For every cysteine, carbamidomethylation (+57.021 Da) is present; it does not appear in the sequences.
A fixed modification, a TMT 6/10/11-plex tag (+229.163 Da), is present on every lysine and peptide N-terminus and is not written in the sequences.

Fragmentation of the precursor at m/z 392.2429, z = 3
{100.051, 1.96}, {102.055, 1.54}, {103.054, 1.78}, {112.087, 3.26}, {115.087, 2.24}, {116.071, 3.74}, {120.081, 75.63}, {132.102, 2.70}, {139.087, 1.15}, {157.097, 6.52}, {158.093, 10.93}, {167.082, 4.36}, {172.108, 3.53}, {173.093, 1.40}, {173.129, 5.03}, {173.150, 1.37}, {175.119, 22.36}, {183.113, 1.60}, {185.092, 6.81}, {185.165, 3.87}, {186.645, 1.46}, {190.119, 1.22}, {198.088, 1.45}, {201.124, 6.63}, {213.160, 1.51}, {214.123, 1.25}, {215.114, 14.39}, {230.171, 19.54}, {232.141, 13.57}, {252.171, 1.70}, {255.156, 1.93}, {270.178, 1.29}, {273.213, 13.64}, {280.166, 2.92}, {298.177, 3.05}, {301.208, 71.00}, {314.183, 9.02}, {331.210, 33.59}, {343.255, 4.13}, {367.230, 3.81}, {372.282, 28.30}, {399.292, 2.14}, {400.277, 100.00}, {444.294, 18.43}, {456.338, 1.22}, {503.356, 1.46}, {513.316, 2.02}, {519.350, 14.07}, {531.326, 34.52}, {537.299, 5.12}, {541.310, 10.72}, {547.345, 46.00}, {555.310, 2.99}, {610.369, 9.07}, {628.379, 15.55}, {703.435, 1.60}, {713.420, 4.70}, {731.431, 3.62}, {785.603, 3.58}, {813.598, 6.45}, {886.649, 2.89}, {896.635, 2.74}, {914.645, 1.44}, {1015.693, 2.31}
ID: LMGSILGVR [likely]
Peak identities:
{100.051, 1.96} "unassigned", {102.055, 1.54} "unassigned", {103.054, 1.78} "unassigned", {112.087, 3.26} "imm R-17", {115.087, 2.24} "unassigned", {116.071, 3.74} "unassigned", {120.081, 75.63} "unassigned", {132.102, 2.70} "unassigned", {139.087, 1.15} "unassigned", {157.097, 6.52} "unassigned", {158.093, 10.93} "y(1)-17", {167.082, 4.36} "unassigned", {172.108, 3.53} "unassigned", {173.093, 1.40} "unassigned", {173.129, 5.03} "unassigned", {173.150, 1.37} "unassigned", {175.119, 22.36} "y(1)", {183.113, 1.60} "unassigned", {185.092, 6.81} "unassigned", {185.165, 3.87} "unassigned", {186.645, 1.46} "unassigned", {190.119, 1.22} "unassigned", {198.088, 1.45} "unassigned", {201.124, 6.63} "unassigned", {213.160, 1.51} "unassigned", {214.123, 1.25} "unassigned", {215.114, 14.39} "unassigned", {230.171, 19.54} "tag ion", {232.141, 13.57} "unassigned", {252.171, 1.70} "unassigned", {255.156, 1.93} "unassigned", {270.178, 1.29} "unassigned", {273.213, 13.64} "unassigned", {280.166, 2.92} "unassigned", {298.177, 3.05} "unassigned", {301.208, 71.00} "unassigned", {314.183, 9.02} "y(3)-17", {331.210, 33.59} "y(3)", {343.255, 4.13} "b(1)", {367.230, 3.81} "unassigned", {372.282, 28.30} "unassigned", {399.292, 2.14} "unassigned", {400.277, 100.00} "unassigned", {444.294, 18.43} "y(4)", {456.338, 1.22} "unassigned", {503.356, 1.46} "unassigned", {513.316, 2.02} "unassigned", {519.350, 14.07} "unassigned", {531.326, 34.52} "unassigned", {537.299, 5.12} "unassigned", {541.310, 10.72} "unassigned", {547.345, 46.00} "unassigned", {555.310, 2.99} "unassigned", {610.369, 9.07} "unassigned", {628.379, 15.55} "unassigned", {703.435, 1.60} "a(5)", {713.420, 4.70} "b(5)-18", {731.431, 3.62} "b(5)", {785.603, 3.58} "unassigned", {813.598, 6.45} "unassigned", {886.649, 2.89} "unassigned", {896.635, 2.74} "unassigned", {914.645, 1.44} "unassigned", {1015.693, 2.31} "unassigned"

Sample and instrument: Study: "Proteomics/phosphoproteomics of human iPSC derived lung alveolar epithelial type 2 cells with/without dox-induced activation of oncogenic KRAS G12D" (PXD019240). Organism(s): Homo sapiens. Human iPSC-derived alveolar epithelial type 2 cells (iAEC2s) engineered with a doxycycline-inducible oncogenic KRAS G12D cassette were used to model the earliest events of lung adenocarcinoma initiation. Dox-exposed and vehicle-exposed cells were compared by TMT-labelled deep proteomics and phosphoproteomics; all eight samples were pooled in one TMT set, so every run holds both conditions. Sample conditions: strain: iPSC line with NKX2-1 GFP and SFTPC tdTomato reporters; material: iPSC-derived alveolar epithelial type 2 cells; genotype: doxycycline-inducible KRAS G12D in AAVS1; extract: whole proteome; tmt mix: doxycycline vs vehicle. Digestion enzyme: trypsin. Instrument: Q Exactive HF-X. The peak lists were processed by MaxQuant, which moves fragments of known charge to their 1+ m/z.